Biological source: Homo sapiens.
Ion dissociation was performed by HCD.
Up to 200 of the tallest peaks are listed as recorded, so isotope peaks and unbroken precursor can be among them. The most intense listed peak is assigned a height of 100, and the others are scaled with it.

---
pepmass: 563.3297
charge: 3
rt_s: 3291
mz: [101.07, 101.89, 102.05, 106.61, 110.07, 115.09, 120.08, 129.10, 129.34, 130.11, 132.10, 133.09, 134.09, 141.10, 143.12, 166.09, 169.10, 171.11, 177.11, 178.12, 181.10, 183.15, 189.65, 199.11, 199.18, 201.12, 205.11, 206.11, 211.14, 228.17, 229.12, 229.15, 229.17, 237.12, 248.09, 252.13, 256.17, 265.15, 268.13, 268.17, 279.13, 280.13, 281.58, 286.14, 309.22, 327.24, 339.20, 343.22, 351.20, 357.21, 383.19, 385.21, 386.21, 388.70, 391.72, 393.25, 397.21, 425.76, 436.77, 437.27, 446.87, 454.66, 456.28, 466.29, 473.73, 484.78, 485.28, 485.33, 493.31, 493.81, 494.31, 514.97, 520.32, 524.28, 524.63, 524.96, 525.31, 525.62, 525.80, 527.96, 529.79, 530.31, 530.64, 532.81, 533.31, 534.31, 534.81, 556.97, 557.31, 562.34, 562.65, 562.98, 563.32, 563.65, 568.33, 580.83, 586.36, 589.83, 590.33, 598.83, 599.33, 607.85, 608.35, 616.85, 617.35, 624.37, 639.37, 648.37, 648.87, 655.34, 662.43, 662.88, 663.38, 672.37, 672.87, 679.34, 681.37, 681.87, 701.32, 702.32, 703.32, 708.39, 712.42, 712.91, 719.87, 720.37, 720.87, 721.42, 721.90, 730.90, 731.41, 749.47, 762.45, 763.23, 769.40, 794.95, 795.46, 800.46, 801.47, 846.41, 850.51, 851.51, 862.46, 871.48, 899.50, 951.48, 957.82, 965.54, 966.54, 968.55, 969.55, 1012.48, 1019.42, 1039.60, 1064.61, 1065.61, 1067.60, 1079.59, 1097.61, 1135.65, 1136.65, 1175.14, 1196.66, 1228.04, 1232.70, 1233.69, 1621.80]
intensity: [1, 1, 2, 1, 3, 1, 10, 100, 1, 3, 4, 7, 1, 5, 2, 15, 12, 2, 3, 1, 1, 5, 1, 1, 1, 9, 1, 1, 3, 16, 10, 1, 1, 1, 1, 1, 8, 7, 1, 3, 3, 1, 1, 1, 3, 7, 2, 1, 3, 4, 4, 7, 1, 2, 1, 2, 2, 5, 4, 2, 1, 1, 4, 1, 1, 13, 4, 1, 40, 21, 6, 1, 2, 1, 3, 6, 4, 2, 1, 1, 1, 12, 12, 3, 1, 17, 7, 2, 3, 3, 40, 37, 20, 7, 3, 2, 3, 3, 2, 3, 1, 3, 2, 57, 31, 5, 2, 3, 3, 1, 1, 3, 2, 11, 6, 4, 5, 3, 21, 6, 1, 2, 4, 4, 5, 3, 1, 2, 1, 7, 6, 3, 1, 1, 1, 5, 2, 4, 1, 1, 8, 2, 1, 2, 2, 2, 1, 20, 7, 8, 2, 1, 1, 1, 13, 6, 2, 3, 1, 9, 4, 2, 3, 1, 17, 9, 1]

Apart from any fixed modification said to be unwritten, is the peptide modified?
No modification to report.

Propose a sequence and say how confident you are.
VKVEPAVDTSRIKVF
Reliability: 99%

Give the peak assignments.
102.05 -> immonium E; 120.08 -> immonium F; 166.09 -> y1; 211.14 -> b2-NH3; 228.17 -> b2; 229.17 -> b2 iso1; 265.15 -> y2; 268.17 -> b5-H2O++; 286.14 -> internal AVD; 309.22 -> b3-H2O; 327.24 -> b3; 339.20 -> internal KVE-H2O; 357.21 -> internal KVE; 383.19 -> internal PAVD; 393.25 -> y3; 397.21 -> internal VEPA; 425.76 -> y7++; 456.28 -> b4; 530.31 -> y14+++; 530.64 -> y14+++ iso1; 568.33 -> y10++; 607.85 -> y11-H2O++; 608.35 -> y11-H2O++ iso1; 616.85 -> y11++; 617.35 -> y11++ iso1; 624.37 -> b6; 639.37 -> b12-H2O++; 648.37 -> b12++; 648.87 -> b12++ iso1; 672.37 -> y12-H2O++; 672.87 -> y12-H2O++ iso1; 681.37 -> y12++; 681.87 -> y12++ iso1; 712.42 -> b13++; 721.90 -> y13-H2O++; 730.90 -> y13++; 731.41 -> y13++ iso1; 749.47 -> y6; 794.95 -> y14++; 850.51 -> y7; 851.51 -> y7 iso1; 965.54 -> y8; 966.54 -> y8 iso1; 1064.61 -> y9; 1065.61 -> y9 iso1; 1135.65 -> y10; 1136.65 -> y10 iso1; 1232.70 -> y11; 1233.69 -> y11 iso1